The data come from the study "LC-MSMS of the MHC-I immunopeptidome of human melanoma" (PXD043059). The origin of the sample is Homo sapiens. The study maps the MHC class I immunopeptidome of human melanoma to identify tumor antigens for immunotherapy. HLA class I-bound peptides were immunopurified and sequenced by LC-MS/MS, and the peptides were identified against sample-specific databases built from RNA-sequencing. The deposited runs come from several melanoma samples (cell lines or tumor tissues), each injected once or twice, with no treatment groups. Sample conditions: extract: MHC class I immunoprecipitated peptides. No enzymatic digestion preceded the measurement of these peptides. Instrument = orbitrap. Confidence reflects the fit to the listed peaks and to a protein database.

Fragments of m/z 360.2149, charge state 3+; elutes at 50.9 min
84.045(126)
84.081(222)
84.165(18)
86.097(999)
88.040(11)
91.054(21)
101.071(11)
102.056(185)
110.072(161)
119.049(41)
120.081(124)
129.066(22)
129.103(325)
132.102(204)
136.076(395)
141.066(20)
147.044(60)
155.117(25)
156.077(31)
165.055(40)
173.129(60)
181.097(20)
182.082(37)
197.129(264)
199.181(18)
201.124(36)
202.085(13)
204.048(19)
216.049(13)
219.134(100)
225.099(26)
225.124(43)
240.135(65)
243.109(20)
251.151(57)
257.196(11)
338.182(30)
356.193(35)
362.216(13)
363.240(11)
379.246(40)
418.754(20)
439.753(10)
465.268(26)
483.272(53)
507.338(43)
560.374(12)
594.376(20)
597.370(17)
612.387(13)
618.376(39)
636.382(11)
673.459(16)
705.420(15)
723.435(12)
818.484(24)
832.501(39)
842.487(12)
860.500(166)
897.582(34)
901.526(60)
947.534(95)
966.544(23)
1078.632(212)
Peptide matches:
1. (-17.03)-QLEKKLHSL: 99%
Mods: cyclisation to pyroglutamate on the N-terminus
Calculated monoisotopic mass: 1077.6182 Da
Mass error: +4.3 ppm
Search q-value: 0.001
Source protein: Cytoplasmic dynein 1 heavy chain 1 (DYNC1H1, Q14204)
Location: 4108-4116
Taxon: Homo sapiens
Matched peaks: immonium L/I at 86.10, a2 at 197.13, immonium K-NH3 at 84.08, precursor at 1078.63, y1 at 132.10, immonium E at 102.06, b7 at 860.50, immonium H at 110.07, a1 at 84.05, y2 at 219.13, b8 at 947.53, LH internal at 251.15, b2 at 225.12, KKLH internal at 507.34, KLH internal at 379.25, a7 at 832.50, y2-H2O at 201.12, y3 at 356.19, y3-H2O at 338.18, b8-H2O 2+ at 465.27, HS internal at 225.10, y7-H2O 2+ at 418.75, y5 at 597.37, b6 at 723.44, b7-H2O at 842.49, immonium Q at 101.07, y6 2+ at 363.24, KK internal at 257.20